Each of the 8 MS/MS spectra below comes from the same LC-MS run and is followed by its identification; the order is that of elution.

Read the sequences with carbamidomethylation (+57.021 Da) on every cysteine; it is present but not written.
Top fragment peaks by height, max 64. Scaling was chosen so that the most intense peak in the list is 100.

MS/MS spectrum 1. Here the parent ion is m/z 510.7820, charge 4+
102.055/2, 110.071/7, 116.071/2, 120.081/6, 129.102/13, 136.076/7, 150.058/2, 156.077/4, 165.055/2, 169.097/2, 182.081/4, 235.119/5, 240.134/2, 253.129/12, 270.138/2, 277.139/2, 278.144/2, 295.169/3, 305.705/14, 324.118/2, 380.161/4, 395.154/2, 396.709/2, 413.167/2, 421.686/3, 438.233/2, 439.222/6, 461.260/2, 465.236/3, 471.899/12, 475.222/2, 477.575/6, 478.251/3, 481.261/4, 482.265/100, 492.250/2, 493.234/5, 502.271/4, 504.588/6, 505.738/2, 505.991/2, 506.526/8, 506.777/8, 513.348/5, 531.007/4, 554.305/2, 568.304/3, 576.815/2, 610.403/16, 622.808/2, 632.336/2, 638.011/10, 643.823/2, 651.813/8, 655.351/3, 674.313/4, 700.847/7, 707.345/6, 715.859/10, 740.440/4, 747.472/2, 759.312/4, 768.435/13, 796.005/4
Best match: KSSRAEVRTHYDPPRKL
Certainty: strong, 90%
Runners-up: none
Fragment assignments:
immonium E 102.055
immonium H 110.071
immonium Y 136.076
y5 2+ 305.705
y11 3+ 461.260
b12 3+ 477.575
p-NH3 4+ 506.526
p-NH3 4+ iso1 506.777
y4 513.348
b10-NH3 2+ 568.304
b10 2+ 576.815
y5 610.403
y16 3+ 638.011
b12-NH3 2+ 707.345
b12 2+ 715.859

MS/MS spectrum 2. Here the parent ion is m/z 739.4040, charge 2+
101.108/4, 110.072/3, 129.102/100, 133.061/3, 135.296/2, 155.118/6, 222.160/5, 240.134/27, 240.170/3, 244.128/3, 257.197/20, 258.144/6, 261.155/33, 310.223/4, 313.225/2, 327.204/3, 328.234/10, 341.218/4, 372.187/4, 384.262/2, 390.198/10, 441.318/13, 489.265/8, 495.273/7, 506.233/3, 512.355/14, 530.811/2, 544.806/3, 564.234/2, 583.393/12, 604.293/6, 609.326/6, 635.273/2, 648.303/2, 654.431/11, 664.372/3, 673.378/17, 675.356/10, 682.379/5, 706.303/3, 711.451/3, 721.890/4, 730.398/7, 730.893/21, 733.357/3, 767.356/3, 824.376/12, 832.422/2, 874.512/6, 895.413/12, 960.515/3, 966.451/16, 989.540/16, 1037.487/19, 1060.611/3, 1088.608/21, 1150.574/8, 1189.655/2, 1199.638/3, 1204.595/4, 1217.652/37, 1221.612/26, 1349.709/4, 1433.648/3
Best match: KKALAAAGYDVEKN
Certainty: very strong, 99%
Runners-up: none
Fragment assignments:
a1 101.108
y1 133.061
internal EK-H2O 240.134
b2-NH3 240.170
y2-NH3 244.128
b2 257.197
internal EK 258.144
y2 261.155
b3-H2O 310.223
internal KAL 313.225
internal ALAA 327.204
b3 328.234
y3-H2O 372.187
internal KALA 384.262
y3 390.198
b4 441.318
y4 489.265
b10 2+ 495.273
b5 512.355
b11 2+ 544.806
b6 583.393
y5 604.293
b12 2+ 609.326
b7 654.431
b13-H2O 2+ 664.372
b13 2+ 673.378
y13 2+ 675.356
b8 711.451
p-H2O 2+ 730.398
p-NH3 2+ 730.893
y6 767.356
y7 824.376
b9 874.512
y8 895.413
y9 966.451
b10 989.540
y10 1037.487
a11 1060.611
b11 1088.608
y11 1150.574
a12 1189.655
b12-H2O 1199.638
b12 1217.652
y12 1221.612
y13 1349.709

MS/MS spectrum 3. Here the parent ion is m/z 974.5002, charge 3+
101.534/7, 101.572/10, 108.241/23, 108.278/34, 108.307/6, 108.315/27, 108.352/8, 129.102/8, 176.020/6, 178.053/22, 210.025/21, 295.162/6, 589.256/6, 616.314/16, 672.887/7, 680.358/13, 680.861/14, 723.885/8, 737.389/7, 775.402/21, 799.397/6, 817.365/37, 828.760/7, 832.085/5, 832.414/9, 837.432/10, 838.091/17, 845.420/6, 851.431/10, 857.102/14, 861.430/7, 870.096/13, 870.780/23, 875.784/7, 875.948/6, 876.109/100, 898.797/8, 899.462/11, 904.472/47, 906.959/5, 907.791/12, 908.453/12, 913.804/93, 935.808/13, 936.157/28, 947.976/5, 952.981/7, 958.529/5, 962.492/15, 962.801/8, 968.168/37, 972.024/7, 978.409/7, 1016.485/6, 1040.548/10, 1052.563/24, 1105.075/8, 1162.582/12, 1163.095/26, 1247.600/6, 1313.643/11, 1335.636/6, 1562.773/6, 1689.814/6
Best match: DTTRDIDAKSKKSNIRIHEDSTGGIY selected as M+1
Certainty: strong, 90%
Runners-up: none
Fragment assignments:
y2 295.162
b5 589.256
b11 2+ 616.314
b12 2+ 680.358
b12 2+ iso1 680.861
b13 2+ 723.885
b7 817.365
b15 2+ 837.432
y15 2+ 845.420
b16-NH3 2+ 906.959
y25 3+ 935.808
y17 2+ 952.981
p-H2O 3+ 968.168
b17 2+ 972.024
y9 978.409
b9 1016.485
b18 2+ 1040.548
y19 2+ 1052.563
b19 2+ 1105.075
b20 2+ 1162.582
y11 1247.600
b24 2+ 1313.643
y15 1689.814

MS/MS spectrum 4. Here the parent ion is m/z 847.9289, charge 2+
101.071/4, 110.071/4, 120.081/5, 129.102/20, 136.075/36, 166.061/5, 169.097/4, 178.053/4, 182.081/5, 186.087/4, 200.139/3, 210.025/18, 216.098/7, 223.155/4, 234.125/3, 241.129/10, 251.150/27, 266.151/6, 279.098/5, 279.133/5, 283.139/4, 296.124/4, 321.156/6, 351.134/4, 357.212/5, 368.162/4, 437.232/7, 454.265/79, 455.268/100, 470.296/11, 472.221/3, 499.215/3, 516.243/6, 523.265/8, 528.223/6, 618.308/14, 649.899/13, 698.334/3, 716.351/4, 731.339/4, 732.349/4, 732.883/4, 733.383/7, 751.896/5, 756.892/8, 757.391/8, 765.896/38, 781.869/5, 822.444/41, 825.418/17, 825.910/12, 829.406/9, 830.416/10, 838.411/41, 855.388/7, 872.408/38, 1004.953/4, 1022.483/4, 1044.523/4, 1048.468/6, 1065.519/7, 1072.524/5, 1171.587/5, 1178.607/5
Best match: TREEIQDSLVGQRY selected as M+1
Certainty: very strong, 99%
Runners-up: none
Fragment assignments:
immonium Q 101.071
immonium Y 136.075
y1 182.081
b2-NH3 241.129
y2-NH3 321.156
internal SLVG 357.212
b4-NH3 499.215
b4 516.243
y4 523.265
b13 2+ 756.892
b6 757.391
y7 822.444
p-H2O 2+ 838.411
b7-NH3 855.388
b7 872.408
a9 1044.523
y9 1065.519
b9 1072.524
b10 1171.587
y10 1178.607

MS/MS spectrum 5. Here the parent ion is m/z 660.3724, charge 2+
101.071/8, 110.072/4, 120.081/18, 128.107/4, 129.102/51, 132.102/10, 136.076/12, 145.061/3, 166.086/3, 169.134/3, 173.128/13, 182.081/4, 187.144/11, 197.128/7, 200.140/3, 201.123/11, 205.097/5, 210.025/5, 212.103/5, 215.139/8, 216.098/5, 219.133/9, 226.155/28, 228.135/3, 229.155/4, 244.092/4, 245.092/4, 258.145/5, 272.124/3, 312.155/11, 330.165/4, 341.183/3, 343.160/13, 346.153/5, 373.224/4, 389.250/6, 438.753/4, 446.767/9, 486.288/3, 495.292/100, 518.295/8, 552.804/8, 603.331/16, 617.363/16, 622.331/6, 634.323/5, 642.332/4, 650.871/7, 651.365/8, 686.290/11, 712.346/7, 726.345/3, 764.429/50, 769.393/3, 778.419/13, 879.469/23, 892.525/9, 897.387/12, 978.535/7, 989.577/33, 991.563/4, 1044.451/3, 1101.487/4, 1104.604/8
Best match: LTDPKFVERTL selected as M+1
Certainty: very strong, 99%
Runners-up: none
Fragment assignments:
immonium F 120.081
y1 132.102
a2 187.144
b2-H2O 197.128
b2 215.139
internal PK 226.155
b3-H2O 312.155
b3 330.165
internal DPK 341.183
internal PKF 373.224
y3 389.250
y7 2+ 446.767
y8-H2O 2+ 486.288
y8 2+ 495.292
y4 518.295
y9 2+ 552.804
y10 2+ 603.331
y5 617.363
p-H2O 2+ 650.871
y6 764.429
y7 892.525
y8 989.577
y9 1104.604

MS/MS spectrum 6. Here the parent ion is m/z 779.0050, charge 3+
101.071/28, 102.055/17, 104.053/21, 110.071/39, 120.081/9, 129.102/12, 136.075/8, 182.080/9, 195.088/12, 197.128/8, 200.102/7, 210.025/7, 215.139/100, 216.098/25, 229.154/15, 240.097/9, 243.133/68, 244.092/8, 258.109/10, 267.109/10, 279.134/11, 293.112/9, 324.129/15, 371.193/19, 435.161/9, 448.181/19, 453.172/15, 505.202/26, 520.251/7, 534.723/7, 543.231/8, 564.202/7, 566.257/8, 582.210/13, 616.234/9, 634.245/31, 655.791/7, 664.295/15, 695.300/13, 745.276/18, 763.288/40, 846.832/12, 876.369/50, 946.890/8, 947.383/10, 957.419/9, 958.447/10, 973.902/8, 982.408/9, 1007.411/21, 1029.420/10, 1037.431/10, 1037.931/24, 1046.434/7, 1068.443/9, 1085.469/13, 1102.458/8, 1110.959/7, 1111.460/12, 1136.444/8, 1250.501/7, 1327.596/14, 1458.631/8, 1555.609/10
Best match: IEQATVHSSMNEMLEEGHEY selected as M+1
Certainty: very strong, 99%
Runners-up: none
Fragment assignments:
immonium Q 101.071
immonium E 102.055
immonium M 104.053
immonium H 110.071
immonium Y 136.075
y1 182.080
internal GH 195.088
internal QA 200.102
a2 215.139
internal NE-CO 216.098
internal EQ-H2O 240.097
b2 243.133
internal NE 244.092
internal EQ 258.109
internal HE 267.109
y2-H2O 293.112
internal EGH 324.129
b3 371.193
y3 448.181
internal EEGH 453.172
y4 505.202
y5-H2O 616.234
y5 634.245
b12-NH3 2+ 655.791
b12 2+ 664.295
y6-H2O 745.276
y6 763.288
y14 2+ 846.832
y7 876.369
y16 2+ 946.890
y16 2+ iso1 947.383
y17-NH3 2+ 973.902
y17 2+ 982.408
y8 1007.411
y18-H2O 2+ 1037.431
y18-NH3 2+ 1037.931
y18 2+ 1046.434
b19-NH3 2+ 1068.443
y19 2+ 1110.959
y19 2+ iso1 1111.460
y9 1136.444
y10 1250.501
b12 1327.596
b13 1458.631
y13 1555.609

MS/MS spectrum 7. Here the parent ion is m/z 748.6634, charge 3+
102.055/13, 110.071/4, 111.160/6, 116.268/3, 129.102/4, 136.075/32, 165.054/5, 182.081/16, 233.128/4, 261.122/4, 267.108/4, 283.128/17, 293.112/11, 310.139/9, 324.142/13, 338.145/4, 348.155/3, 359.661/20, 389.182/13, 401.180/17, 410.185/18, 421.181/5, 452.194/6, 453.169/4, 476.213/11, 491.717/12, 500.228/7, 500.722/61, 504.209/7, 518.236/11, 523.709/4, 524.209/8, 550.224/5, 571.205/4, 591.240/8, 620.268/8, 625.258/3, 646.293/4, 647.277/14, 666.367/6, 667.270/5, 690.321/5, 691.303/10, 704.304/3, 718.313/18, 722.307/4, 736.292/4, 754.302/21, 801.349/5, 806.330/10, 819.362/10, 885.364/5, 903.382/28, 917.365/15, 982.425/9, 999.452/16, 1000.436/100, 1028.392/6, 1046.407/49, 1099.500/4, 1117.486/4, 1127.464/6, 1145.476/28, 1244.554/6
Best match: SPYQDYYEVVPPN[Deamidated]AHEATY
Certainty: very strong, 99%
Runners-up: none
Fragment assignments:
immonium E 102.055
immonium H 110.071
immonium Y 136.075
y1 182.081
internal PY-CO 233.128
internal PY 261.122
internal HE 267.108
y2 283.128
internal YE 293.112
internal PPN[Deamidated] 310.139
internal AHE 338.145
b3 348.155
internal PYQ 389.182
internal PN[Deamidated]AH 421.181
y8 2+ 452.194
internal N[Deamidated]AHE 453.169
b4 476.213
y9-H2O 2+ 491.717
y9 2+ 500.722
internal PYQD 504.209
internal PPN[Deamidated]AH 518.236
internal PN[Deamidated]AHE 550.224
internal DYYE 571.205
b5 591.240
y5 620.268
internal PPN[Deamidated]AHE 647.277
internal PYQDY 667.270
y6 691.303
b6-H2O 736.292
b6 754.302
y7 806.330
y8-H2O 885.364
y8 903.382
b7 917.365
y9-H2O 982.425
y9 1000.436
b8-H2O 1028.392
b8 1046.407
y10 1099.500
a9 1117.486
b9-H2O 1127.464
b9 1145.476
b10 1244.554

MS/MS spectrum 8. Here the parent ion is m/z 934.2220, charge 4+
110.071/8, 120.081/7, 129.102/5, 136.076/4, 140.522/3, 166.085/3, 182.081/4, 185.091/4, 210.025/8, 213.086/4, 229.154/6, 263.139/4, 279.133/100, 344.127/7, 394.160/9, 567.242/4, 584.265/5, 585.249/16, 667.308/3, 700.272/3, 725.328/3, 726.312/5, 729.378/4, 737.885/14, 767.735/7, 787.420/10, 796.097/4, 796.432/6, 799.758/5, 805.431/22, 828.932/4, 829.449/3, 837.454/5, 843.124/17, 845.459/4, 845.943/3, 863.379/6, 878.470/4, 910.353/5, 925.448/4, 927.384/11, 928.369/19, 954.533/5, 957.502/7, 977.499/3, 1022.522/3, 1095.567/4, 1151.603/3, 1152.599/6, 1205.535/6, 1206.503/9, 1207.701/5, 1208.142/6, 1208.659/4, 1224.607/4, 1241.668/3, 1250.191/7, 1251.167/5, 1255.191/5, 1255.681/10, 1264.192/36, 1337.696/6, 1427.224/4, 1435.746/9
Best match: QLEIRAPTADEIHVTVGEARNLIPMDPN[Deamidated]GLSDPY selected as M+1
Certainty: strong, 85%
Runners-up: none
Fragment assignments:
immonium H 110.071
immonium Y 136.076
y1 182.081
internal DP-CO 185.091
internal DP 213.086
y2 279.133
internal PMD 344.127
y3 394.160
internal PN[Deamidated]GLSD 585.249
b13-NH3 2+ 729.378
b13 2+ 737.885
b21 3+ 767.735
b14 2+ 787.420
b22 3+ 805.431
b15-H2O 2+ 828.932
b23 3+ 843.124
y8 863.379
b16-H2O 2+ 878.470
b26 3+ 957.502
y11 1206.503
b23-NH3 2+ 1255.681
b23 2+ 1264.192
b12 1337.696
b26-NH3 2+ 1427.224
b26 2+ 1435.746

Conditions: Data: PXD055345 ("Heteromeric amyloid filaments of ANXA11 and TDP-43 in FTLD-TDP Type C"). Biological source: Homo sapiens. Sarkosyl-insoluble filaments, HFIP disassembly, urea, reduction/alkylation, chymotrypsin digestion, STAGE-tip fractionation (5-60% MeCN), nanoLC C18, Q Exactive Plus, DDA top15. Recorded for this sample: material: prefrontal cortex, sarkosyl-insoluble filament extract; clinical group: FTLD-TDP type C; extract: sarkosyl-insoluble, chymotrypsin digest; fraction: 2. The proteins were cleaved with chymotrypsin. Acquired on Q Exactive Plus with HCD.